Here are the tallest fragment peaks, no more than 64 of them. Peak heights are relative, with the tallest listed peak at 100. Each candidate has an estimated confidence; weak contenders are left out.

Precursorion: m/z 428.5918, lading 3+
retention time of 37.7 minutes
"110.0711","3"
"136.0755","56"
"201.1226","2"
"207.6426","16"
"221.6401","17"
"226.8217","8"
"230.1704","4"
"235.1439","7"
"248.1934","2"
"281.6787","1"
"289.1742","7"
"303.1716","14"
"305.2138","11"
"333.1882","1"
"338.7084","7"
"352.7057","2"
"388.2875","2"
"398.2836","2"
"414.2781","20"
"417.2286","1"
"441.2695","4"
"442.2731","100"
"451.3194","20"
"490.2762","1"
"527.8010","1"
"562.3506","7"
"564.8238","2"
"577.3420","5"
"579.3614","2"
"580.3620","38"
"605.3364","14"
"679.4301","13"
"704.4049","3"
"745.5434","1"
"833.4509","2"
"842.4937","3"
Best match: no peptide assigned

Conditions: Protein cleavage by trypsin. Spectrometer: Orbitrap Fusion Lumos.